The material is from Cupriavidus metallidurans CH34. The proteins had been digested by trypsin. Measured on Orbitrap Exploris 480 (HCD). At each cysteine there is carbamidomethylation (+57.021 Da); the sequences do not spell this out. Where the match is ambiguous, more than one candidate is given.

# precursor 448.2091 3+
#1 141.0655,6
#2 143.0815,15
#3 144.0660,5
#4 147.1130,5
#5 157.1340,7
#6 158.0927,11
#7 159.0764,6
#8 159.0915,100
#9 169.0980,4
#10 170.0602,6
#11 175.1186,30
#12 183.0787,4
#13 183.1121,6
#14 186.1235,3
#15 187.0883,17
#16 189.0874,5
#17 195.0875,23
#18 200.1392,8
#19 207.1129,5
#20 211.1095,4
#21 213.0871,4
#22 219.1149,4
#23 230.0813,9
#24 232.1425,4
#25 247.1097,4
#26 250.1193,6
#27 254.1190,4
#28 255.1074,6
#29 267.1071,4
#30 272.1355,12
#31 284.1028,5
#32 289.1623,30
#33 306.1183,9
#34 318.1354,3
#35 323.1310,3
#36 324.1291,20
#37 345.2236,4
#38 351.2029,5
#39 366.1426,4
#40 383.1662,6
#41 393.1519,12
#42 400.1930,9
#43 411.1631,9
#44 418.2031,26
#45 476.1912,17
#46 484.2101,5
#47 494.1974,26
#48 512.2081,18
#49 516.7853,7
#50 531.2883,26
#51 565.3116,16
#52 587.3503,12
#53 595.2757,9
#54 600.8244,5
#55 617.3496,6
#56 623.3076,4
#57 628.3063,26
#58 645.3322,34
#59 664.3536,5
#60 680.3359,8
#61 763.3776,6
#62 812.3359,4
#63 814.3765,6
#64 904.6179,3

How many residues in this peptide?
The peptide is 11 residues long.

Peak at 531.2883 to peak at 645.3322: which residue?
A residue mass of 114.0429, that of asparagine (N), matches the observed gap of 114.0439.

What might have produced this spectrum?
HGESTWNLENR
Confidence: 0.99
Other contenders: nothing close

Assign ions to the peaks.
Imm-W	159.09
y5	645.33
y1	175.12
y2	289.16
y3	418.20
y5-NH3	628.31
b5-H2O	494.20
y4	531.29
b2	195.09
b3	324.13
b5	512.21
b4-H2O	393.15
y2-NH3	272.14
y1-NH3	158.09
b3-H2O	306.12
b4	411.16
y3-H2O	400.19
y6-NH3	814.38
a4	383.17
int(ST)	189.09
b7	812.34

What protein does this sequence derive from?
2,3-bisphosphoglycerate-dependent phosphoglycerate mutase (gpmA, Q1LRT9), residues 9 to 19.

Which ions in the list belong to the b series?
b2, b3, b4, b5 and b7.